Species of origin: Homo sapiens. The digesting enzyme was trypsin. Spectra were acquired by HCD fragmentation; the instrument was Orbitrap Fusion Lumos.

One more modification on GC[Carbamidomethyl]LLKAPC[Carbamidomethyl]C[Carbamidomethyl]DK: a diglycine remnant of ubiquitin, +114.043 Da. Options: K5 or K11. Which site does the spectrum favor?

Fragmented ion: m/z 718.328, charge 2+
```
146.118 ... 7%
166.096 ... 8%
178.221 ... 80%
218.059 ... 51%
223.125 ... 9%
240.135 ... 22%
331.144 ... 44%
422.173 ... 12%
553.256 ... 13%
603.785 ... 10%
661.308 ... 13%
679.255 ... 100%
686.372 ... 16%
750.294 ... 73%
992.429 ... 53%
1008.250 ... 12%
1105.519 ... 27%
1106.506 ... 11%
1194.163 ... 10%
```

The location is K5: GC[Carbamidomethyl]LLK[GG]APC[Carbamidomethyl]C[Carbamidomethyl]DK. Checked against y5 at 679.255, b5 at 686.372 and y6 at 750.294: K5 fits, no fit for K11.

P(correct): 0.99
Identified fragments: y3 at 422.173, y5 at 679.255, y6 at 750.294, y7 at 992.429, y8 at 1105.519, y8²⁺ at 553.256, b2 at 218.059, b3 at 331.144, b5 at 686.372